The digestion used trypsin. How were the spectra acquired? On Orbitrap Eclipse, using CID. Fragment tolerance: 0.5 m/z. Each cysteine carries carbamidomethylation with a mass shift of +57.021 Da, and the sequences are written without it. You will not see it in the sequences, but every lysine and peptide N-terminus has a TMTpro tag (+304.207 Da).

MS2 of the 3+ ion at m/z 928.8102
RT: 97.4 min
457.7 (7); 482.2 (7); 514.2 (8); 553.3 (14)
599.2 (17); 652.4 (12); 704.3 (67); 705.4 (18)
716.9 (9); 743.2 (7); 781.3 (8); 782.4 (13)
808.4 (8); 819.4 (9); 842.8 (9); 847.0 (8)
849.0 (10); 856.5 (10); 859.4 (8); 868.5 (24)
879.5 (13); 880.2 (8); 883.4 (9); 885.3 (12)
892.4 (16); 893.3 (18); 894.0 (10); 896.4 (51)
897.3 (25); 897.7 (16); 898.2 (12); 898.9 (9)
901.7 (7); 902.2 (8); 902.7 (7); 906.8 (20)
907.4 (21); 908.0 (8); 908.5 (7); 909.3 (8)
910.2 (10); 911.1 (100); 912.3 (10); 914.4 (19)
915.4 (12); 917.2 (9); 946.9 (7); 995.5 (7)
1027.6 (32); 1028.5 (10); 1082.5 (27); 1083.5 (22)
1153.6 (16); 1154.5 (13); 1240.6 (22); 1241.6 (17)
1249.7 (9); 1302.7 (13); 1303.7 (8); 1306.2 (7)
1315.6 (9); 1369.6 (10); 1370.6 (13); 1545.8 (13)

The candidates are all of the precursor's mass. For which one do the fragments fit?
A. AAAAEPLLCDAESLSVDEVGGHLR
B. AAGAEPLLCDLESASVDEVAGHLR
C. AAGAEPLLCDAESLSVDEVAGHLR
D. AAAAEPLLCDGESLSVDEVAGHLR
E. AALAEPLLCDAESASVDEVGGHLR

(B)

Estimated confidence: near certain
Peaks accounted for:
m/z 704.3: b5
m/z 896.4: y8
m/z 1027.6: b8
m/z 1082.5: y10
m/z 897.3: y8 iso1
m/z 1240.6: y12
m/z 1083.5: y10 iso1
m/z 914.4: b7
m/z 705.4: b5 iso1
m/z 1241.6: y12 iso1
m/z 1153.6: y11
m/z 553.3: y5
m/z 1154.5: y11 iso1
m/z 879.5: y16(2+)
m/z 1302.7: b10
m/z 652.4: y6
m/z 915.4: b7 iso1
m/z 1369.6: y13
m/z 1028.5: b8 iso1
m/z 781.3: y7
m/z 1303.7: b10 iso1
m/z 482.2: y4
m/z 457.7: b7(2+)
m/z 995.5: y9